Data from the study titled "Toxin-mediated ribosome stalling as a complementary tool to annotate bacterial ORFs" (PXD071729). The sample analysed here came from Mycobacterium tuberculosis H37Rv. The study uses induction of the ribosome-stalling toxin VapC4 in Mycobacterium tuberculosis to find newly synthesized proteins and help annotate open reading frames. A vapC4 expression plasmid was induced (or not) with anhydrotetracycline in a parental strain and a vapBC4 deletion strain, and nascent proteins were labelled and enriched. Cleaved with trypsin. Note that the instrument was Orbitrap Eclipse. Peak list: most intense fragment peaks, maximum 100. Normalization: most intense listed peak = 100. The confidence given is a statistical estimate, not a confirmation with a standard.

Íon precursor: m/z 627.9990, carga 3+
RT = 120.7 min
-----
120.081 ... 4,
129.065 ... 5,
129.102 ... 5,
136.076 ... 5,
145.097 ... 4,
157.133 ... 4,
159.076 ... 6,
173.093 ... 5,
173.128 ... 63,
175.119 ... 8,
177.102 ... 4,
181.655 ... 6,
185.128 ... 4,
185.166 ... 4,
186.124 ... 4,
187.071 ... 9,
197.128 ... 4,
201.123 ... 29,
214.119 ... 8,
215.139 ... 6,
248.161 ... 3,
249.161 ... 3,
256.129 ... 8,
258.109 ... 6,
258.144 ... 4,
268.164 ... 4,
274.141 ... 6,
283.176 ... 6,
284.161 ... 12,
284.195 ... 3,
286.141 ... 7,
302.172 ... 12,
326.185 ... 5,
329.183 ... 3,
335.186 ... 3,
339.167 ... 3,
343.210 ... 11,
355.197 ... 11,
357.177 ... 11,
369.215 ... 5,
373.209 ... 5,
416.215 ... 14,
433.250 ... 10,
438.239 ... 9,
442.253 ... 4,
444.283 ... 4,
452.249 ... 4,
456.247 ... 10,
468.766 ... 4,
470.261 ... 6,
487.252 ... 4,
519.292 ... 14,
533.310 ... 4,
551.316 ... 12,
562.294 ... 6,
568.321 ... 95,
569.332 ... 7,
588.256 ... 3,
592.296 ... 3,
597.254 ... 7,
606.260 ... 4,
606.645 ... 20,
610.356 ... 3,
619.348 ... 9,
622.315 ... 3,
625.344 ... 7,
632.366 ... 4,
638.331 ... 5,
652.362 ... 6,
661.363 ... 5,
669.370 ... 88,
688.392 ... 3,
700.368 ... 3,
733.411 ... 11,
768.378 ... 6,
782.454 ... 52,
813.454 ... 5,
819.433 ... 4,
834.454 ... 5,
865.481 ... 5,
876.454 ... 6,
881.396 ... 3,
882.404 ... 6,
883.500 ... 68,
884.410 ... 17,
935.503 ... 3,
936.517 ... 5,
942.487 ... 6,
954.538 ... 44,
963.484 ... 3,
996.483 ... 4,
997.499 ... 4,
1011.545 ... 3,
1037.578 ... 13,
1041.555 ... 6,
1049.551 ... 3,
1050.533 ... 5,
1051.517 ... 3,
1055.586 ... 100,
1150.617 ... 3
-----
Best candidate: DAVAIVYTNTTTTSPVTK [90%]
Mods: none
Formula: C82H136N20O30
Monoisotopic mass: 1880.9731 Da
Mass error: +1.1 ppm
Intensity explained: 10%
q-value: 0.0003
Protein's organism: Mycobacterium tuberculosis
Observed mass: 1880.975 Da
Residues the ladder does not order: D1-A2, Y7-T8, T13-S14, P15-V16, T17-K18
Annotation: y1-H2O (129.10) | immonium Y (136.08) | a2 (159.08) | b2 (187.07) | y2 (248.16) | a3 (258.14) | b3 (286.14) | a4 (329.18) | b4-H2O (339.17) | b4 (357.18) | y4 (444.28) | b5-H2O (452.25) | b5 (470.26) | b6-H2O (551.32) | b6 (569.33) | y6 (632.37) | y7 (733.41) | y8 (834.45) | y9 (935.50) | y10 (1049.55)
Probable second peptide in the scan: TVTATLTPQPAR [z=2] - y1 (175.12) | b2 (201.12) | b3 (302.17) | y3 (343.21) | b4 (373.21) | y5 (568.32) | y6 (669.37) | b7 (688.39) | y7 (782.45) | y8 (883.50) | y9 (954.54) | y10 (1055.59)